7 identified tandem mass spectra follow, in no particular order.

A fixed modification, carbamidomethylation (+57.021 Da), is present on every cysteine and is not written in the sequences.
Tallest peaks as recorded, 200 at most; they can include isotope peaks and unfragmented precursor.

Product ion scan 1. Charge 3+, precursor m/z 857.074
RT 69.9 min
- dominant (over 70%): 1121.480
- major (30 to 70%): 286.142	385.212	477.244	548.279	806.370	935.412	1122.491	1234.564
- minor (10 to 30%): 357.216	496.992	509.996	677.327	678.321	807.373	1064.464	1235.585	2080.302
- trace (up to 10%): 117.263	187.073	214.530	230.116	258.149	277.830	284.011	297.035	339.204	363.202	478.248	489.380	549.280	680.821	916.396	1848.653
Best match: GDLVYSEIQTTQLGEEEEANTSR
Match confidence: 99%
Not ruled out: -
Elemental formula: C106H169N29O45
Bonds covered: 11 of 22
Peak annotations: 1121.480 y(10), 286.142 b(3), 1122.491 y(10) M+1, 548.279 b(5), 385.212 b(4), 806.370 y(7), 1234.564 y(11), 477.244 y(4), 935.412 y(8), 677.327 y(6), 1064.464 y(9), 807.373 y(7) M+1, 357.216 a(4), 549.280 b(5) M+1, 363.202 y(3), 478.248 y(4) M+1, 258.149 a(3), 230.116 int(QT), 187.073 int(GE)

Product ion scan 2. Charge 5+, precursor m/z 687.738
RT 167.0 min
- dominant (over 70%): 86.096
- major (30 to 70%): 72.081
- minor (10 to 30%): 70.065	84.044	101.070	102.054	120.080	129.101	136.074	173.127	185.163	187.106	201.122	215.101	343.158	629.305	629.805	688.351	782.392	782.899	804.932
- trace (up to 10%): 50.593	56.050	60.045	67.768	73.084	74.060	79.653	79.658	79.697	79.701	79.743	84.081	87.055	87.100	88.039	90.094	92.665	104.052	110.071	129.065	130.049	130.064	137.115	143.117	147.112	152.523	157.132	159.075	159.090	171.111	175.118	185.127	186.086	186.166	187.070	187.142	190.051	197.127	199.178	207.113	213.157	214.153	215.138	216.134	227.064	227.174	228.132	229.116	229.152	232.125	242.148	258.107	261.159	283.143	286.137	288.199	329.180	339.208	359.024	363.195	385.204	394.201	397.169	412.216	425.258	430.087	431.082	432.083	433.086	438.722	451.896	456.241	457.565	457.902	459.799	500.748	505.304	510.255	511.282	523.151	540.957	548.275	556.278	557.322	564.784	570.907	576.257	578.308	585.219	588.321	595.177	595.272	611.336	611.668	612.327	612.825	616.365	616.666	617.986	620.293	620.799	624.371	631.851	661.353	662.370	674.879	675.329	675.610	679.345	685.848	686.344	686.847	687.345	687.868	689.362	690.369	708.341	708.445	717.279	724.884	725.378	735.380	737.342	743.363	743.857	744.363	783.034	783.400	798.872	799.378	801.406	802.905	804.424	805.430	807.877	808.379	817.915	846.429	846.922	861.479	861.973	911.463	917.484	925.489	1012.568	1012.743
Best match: SKDILVDLGHLEGADAGEEDLEQQFHYHLR
Match confidence: 99%
Not ruled out: -
Elemental formula: C150H228N42O51
Bonds covered: 16 of 29
Peak annotations: 86.096 immonium L/I, 72.081 immonium V, 102.054 immonium E, 187.106 int(VD-CO), 101.070 immonium Q, 120.080 immonium F, 84.044 immonium E-H2O, 201.122 int(DI-CO), 782.392 b(15)^2, 136.074 immonium Y, 782.899 b(15)^2 M+1, 629.305 y(9)^2, 185.163 int(LV-CO), 629.805 y(9)^2 M+1, 215.101 int(VD), 743.857 y(11)^2 M+1, 743.363 y(11)^2, 213.157 int(LV), 685.848 y(10)^2, 808.379 y(12)^2 M+1, 686.344 y(10)^2 M+1, 187.070 int(EG), 143.117 int(LG-CO), 807.877 y(12)^2, 799.378 y(12)-H2O^2 M+1, 556.278 y(8)-NH3^2, 846.429 b(17)^2, 686.847 y(10)^2 M+2, 199.178 int(IL-CO), 229.116 int(DI), 725.378 y(5), 687.345 y(10)^2 M+3, 84.081 immonium K-NH3, 110.071 immonium H, 171.111 int(LG), 744.363 y(11)^2 M+2, 724.884 b(14)^2, 798.872 y(12)-H2O^2, 87.100 immonium L/I M+1, 175.118 y(1), 564.784 y(8)^2, 620.293 y(9)-H2O^2, 159.075 int(EG-CO), 216.134 b(2), 227.174 int(IL), 88.039 immonium D, 258.107 int(EQ), 817.915 b(16)^2, 425.258 y(3), 557.322 b(5), 783.400 b(15)^2 M+2, 186.166 int(LV-CO) M+1, 620.799 y(9)-H2O^2 M+1, 129.065 int(GA), 588.321 y(4), 385.204 int(VDLG), 457.565 y(10)^3, 286.137 int(DLG), 457.902 y(10)^3 M+1, 73.084 immonium V M+1, 288.199 y(2), 363.195 y(5)^2, 60.045 a(1)

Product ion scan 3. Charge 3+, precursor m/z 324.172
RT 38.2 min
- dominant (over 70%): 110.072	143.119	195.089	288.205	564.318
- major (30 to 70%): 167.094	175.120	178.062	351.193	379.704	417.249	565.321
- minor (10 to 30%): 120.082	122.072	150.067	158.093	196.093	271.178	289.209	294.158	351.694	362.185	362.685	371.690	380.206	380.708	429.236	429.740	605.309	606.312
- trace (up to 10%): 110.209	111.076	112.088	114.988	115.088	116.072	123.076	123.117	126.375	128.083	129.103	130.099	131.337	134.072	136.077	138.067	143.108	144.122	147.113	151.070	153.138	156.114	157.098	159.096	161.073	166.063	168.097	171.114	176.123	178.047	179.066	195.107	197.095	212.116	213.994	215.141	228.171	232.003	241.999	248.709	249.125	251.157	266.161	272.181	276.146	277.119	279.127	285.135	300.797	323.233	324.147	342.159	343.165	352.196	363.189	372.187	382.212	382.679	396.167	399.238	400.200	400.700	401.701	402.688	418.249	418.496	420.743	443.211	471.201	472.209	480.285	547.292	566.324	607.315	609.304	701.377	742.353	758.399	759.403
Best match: [Acetyl]-AVGHFELR
Match confidence: 90%
Not ruled out: -
Elemental formula: C44H67N13O12
Bonds covered: 7 of 7
Peak annotations: 195.089 int(GH), 564.318 y(4), 110.072 immonium H, 288.205 y(2), 167.094 int(GH-CO), 379.704 y(6)^2, 565.321 y(4) M+1, 175.120 y(1), 351.193 y(5)^2, 417.249 y(3), 380.206 y(6)^2 M+1, 351.694 y(5)^2 M+1, 289.209 y(2) M+1, 158.093 y(1)-NH3, 271.178 y(2)-NH3, 120.082 immonium F, 429.740 y(7)^2 M+1, 294.158 int(VGH), 429.236 y(7)^2, 380.708 y(6)^2 M+2, 196.093 int(GH) M+1, 277.119 int(FE), 342.159 int(GHF), 566.324 y(4) M+2, 418.249 y(3) M+1, 352.196 y(5)^2 M+2, 399.238 y(3)-H2O, 111.076 immonium H M+1, 758.399 y(6), 285.135 int(HF), 547.292 y(4)-NH3, 701.377 y(5), 249.125 int(FE-CO), 168.097 int(GH-CO) M+1, 759.403 y(6) M+1, 471.201 int(GHFE), 129.103 int(VG-CO), 112.088 immonium R-NH3, 343.165 int(GHF) M+1, 272.181 y(2)-NH3 M+1, 176.123 y(1) M+1, 197.095 int(GH) M+2, 157.098 int(VG), 159.096 y(1)-NH3 M+1

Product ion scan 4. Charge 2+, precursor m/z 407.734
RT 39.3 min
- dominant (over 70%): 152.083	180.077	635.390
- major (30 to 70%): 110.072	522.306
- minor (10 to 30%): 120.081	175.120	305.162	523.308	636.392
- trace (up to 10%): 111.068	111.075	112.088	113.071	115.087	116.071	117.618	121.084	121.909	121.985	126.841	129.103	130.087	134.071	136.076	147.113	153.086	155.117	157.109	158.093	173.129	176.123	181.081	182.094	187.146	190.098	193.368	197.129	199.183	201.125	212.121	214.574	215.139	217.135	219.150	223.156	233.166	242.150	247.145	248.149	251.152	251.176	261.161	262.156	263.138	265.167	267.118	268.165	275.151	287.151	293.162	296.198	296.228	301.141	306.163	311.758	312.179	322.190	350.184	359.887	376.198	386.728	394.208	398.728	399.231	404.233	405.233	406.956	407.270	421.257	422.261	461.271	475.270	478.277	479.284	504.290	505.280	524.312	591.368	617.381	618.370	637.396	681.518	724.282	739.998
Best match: [Acetyl]-HITVFR
Match confidence: 99%
Not ruled out: -
Elemental formula: C38H59N11O9
Bonds covered: 5 of 5
Peak annotations: 180.077 b(1), 152.083 a(1), 635.390 y(5), 522.306 y(4), 110.072 immonium H, 175.120 y(1), 305.162 y(2)-NH3, 636.392 y(5) M+1, 523.308 y(4) M+1, 120.081 immonium F, 158.093 y(1)-NH3, 421.257 y(3), 617.381 y(5)-H2O, 293.162 b(2), 201.125 int(TV), 181.081 b(1) M+1, 153.086 a(1) M+1, 322.190 y(2), 376.198 b(3)-H2O, 404.233 y(3)-NH3, 618.370 y(5)-NH3, 637.396 y(5) M+2, 197.129 int(IT-H2O), 398.728 precursor-H2O^2, 505.280 y(4)-NH3, 173.129 int(TV-CO), 306.163 y(2)-NH3 M+1, 111.075 immonium H M+1, 275.151 b(2)-H2O, 504.290 y(4)-H2O, 215.139 int(IT), 524.312 y(4) M+2, 475.270 b(4)-H2O, 247.145 b(4)^2, 422.261 y(3) M+1, 112.088 immonium R-NH3, 265.167 a(2), 394.208 b(3), 187.146 int(IT-CO), 405.233 y(3)-NH3 M+1, 399.231 precursor-H2O^2 M+1, 157.109 y(1)-H2O, 176.123 y(1) M+1, 121.084 immonium F M+1

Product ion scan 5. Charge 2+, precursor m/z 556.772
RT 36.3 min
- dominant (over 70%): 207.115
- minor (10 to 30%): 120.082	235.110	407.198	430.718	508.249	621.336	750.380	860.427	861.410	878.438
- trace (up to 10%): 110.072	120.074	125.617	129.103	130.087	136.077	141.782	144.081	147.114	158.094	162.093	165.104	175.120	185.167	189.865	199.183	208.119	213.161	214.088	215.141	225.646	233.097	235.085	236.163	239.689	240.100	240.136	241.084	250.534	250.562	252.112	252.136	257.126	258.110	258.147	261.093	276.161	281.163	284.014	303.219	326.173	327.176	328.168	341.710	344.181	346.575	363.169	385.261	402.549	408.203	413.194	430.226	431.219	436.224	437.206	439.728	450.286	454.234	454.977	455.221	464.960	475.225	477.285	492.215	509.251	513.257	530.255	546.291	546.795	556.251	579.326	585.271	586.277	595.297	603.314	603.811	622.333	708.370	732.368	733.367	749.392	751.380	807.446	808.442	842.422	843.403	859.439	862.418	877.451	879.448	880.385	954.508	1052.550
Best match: SFQQ[Deamidated]LTMEK
Match confidence: 99%
Not ruled out: -
Elemental formula: C48H77N11O17S
Bonds covered: 8 of 8
Peak annotations: 207.115 a(2), 878.438 y(7), 861.410 y(7)-NH3, 750.380 y(6), 120.082 immonium F, 508.249 y(4), 621.336 y(5), 430.718 y(7)-H2O^2, 860.427 y(7)-H2O, 235.110 b(2), 407.198 y(3), 147.114 y(1), 258.147 y(2)-H2O, 276.161 y(2), 208.119 a(2) M+1, 732.368 y(6)-H2O, 879.448 y(7) M+1, 751.380 y(6) M+1, 129.103 y(1)-H2O, 603.314 y(5)-H2O, 862.418 y(7)-NH3 M+1, 431.219 y(7)-H2O^2 M+1, 258.110 int(QQ[Deamidated]), 130.087 y(1)-NH3, 363.169 b(3), 233.097 int(TM), 733.367 y(6)-H2O M+1, 475.225 int(Q[Deamidated]LTM), 509.251 y(4) M+1, 215.141 int(LT), 439.728 y(7)^2, 513.257 y(8)^2, 408.203 y(3) M+1, 492.215 b(4), 261.093 int(ME)

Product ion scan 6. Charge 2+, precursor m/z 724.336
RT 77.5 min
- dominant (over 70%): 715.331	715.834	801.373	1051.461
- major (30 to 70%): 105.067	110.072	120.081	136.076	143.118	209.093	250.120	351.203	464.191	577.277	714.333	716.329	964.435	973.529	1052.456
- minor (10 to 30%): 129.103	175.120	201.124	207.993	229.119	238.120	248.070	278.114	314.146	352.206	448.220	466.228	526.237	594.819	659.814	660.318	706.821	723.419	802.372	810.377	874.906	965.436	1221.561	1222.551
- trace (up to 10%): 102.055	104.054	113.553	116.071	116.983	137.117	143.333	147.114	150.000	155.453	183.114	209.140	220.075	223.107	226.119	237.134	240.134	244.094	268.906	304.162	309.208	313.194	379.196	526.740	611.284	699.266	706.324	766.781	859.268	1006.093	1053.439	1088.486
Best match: EPGLSYSHLCER
Match confidence: 99%
Not ruled out: -
Elemental formula: C61H94N18O21S
Bonds covered: 10 of 11
Peak annotations: 715.834 precursor-NH3^2, 715.331 precursor-H2O^2, 1051.461 y(8), 801.373 y(6), 577.277 y(4), 136.076 immonium Y, 1052.456 y(8) M+1, 964.435 y(7), 714.333 y(5), 716.329 precursor-NH3^2 M+1, 110.072 immonium H, 464.191 y(3), 209.093 b(2)-H2O, 965.436 y(7) M+1, 201.124 int(LS), 526.237 y(8)^2, 175.120 y(1), 466.228 b(5)-H2O, 1221.561 y(10), 659.814 y(11)^2, 802.372 y(6) M+1, 660.318 y(11)^2 M+1, 379.196 b(4)-H2O, 611.284 y(10)^2, 304.162 y(2), 526.740 y(8)^2 M+1, 183.114 int(LS-H2O), 102.055 a(1)

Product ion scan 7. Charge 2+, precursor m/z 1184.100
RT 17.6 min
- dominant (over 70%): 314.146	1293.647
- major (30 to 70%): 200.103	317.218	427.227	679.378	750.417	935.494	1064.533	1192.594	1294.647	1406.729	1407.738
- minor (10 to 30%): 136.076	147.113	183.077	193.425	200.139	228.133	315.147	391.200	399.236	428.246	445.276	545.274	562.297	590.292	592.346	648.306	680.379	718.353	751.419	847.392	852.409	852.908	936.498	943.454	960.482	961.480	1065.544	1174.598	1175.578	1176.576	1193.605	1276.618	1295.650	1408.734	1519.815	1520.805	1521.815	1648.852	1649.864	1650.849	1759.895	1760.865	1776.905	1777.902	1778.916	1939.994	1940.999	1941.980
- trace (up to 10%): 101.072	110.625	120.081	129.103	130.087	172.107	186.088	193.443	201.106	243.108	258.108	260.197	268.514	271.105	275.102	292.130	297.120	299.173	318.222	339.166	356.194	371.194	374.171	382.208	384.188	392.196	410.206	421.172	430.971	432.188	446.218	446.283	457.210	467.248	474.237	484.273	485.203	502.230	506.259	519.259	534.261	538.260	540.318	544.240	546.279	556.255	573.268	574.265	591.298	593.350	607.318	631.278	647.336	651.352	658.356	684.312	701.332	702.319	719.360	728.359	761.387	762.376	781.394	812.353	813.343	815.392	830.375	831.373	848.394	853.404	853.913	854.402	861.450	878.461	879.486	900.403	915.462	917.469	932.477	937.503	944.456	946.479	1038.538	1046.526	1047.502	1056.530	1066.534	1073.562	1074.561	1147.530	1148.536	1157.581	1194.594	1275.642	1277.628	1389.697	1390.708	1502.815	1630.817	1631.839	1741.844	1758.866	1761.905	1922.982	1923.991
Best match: AQNLYQELLTQEGQASFQGLK as its M+1 isotope
Match confidence: 90%
Not ruled out: -
Elemental formula: C104H164N28O35
Bonds covered: 19 of 20
Peak annotations: 1293.647 y(12), 314.146 b(3), 1294.647 y(12) M+1, 200.103 b(2), 1406.729 y(13), 935.494 y(9), 1064.533 y(10), 1407.738 y(13) M+1, 427.227 b(4), 679.378 y(6), 317.218 y(3), 750.417 y(7), 1192.594 y(11), 1519.815 y(14), 936.498 y(9) M+1, 1648.852 y(15), 1649.864 y(15) M+1, 1175.578 y(11)-NH3, 1776.905 y(16), 592.346 y(5), 1295.650 y(12) M+2, 1065.544 y(10) M+1, 960.482 b(8), 399.236 a(4), 847.392 b(7), 445.276 y(4), 1777.902 y(16) M+1, 590.292 b(5), 1193.605 y(11) M+1, 1408.734 y(13) M+2, 1939.994 y(17), 1940.999 y(17) M+1, 1176.576 y(11)-NH3 M+1, 680.379 y(6) M+1, 1759.895 y(16)-NH3, 228.133 int(NL), 147.113 y(1), 391.200 int(NLY), 943.454 b(8)-NH3, 428.246 y(4)-NH3, 1778.916 y(16) M+2, 200.139 int(NL-CO), 751.419 y(7) M+1, 136.076 immonium Y, 562.297 a(5), 183.077 b(2)-NH3, 1276.618 y(12)-NH3, 315.147 b(3) M+1, 1174.598 b(10), 718.353 b(6), 961.480 b(8) M+1, 292.130 int(YQ), 848.394 b(7) M+1, 573.268 b(5)-NH3, 297.120 b(3)-NH3, 1073.562 b(9), 830.375 b(7)-NH3, 421.172 int(YQE), 1046.526 y(10)-H2O, 258.108 int(QE), 356.194 int(QNL), 1389.697 y(13)-NH3, 519.259 int(QNLY), 243.108 int(QN), 371.194 int(QEL), 591.298 b(5) M+1, 593.350 y(5) M+1, 1074.561 b(9) M+1, 1631.839 y(15)-NH3, 878.461 y(8), 937.503 y(9) M+2, 129.103 y(1)-H2O, 130.087 y(1)-NH3, 701.332 b(6)-NH3, 944.456 b(8)-NH3 M+1, 410.206 b(4)-NH3, 1056.530 b(9)-NH3, 201.106 b(2) M+1, 1390.708 y(13)-NH3 M+1, 719.360 b(6) M+1, 101.072 immonium Q, 932.477 a(8), 831.373 b(7)-NH3 M+1, 1275.642 y(12)-H2O, 1157.581 b(10)-NH3, 260.197 y(2), 1277.628 y(12)-NH3 M+1, 446.283 y(4) M+1, 861.450 y(8)-NH3, 186.088 int(GQ), 120.081 immonium F, 1047.502 y(10)-NH3, 484.273 int(QELL), 318.222 y(3) M+1, 299.173 int(QGL), 172.107 a(2)

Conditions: In terms of species, the sample is from Homo sapiens. Digestion of the proteins employed trypsin. Peptide fragmentation: HCD.